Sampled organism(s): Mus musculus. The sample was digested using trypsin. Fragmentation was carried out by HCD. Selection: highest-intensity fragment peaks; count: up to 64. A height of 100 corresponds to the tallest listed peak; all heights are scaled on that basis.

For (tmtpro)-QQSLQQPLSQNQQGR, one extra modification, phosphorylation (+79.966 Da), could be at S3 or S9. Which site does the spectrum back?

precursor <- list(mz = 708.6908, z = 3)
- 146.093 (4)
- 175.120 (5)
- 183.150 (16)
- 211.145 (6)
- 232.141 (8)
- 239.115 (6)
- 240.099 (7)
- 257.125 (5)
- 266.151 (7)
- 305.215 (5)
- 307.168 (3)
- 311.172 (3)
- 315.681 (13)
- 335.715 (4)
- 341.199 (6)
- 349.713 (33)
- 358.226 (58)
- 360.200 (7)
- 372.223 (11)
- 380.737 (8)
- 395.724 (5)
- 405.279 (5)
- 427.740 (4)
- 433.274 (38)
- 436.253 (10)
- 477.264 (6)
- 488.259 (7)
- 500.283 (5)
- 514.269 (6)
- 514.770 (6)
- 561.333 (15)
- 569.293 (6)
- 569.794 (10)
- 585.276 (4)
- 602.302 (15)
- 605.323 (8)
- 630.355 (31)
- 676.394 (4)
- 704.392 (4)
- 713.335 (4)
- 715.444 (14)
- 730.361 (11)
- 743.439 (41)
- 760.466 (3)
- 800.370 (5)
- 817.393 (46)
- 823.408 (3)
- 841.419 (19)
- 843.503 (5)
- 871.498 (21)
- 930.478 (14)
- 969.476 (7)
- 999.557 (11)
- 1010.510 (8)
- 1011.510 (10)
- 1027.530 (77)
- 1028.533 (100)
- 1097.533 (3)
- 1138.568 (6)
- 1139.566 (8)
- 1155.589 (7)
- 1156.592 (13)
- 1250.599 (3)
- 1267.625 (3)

S3 bears the modification, and the peptide is (tmtpro)-QQS(ph)LQQPLSQNQQGR. Agreement with y7 at 817.393, b4 at 841.419 and y9 at 1027.530 is found for S3 but not for S9.

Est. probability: 99%
Ions assigned:
- y1, 175.12
- int PL-CO, 183.15
- int PL, 211.15
- y2, 232.14
- int QQ, 257.13
- cleaved tag, 305.22
- y3, 360.20
- a1, 405.28
- b1, 433.27
- y4, 488.26
- y9²⁺, 514.27
- y9²⁺+i, 514.77
- b2, 561.33
- y10-H2O²⁺, 569.29
- y5-NH3, 585.28
- y5, 602.30
- b3-H3PO4, 630.36
- y6-NH3, 713.34
- y6, 730.36
- b4-H3PO4, 743.44
- y7-NH3, 800.37
- y7, 817.39
- b4-H2O, 823.41
- b4, 841.42
- b5-H3PO4, 871.50
- y8, 930.48
- b5, 969.48
- b6-H3PO4, 999.56
- y9-NH3, 1010.51
- y9-NH3+i, 1011.51
- y9, 1027.53
- b6, 1097.53
- y10-NH3, 1138.57
- y10-NH3+i, 1139.57
- y10, 1155.59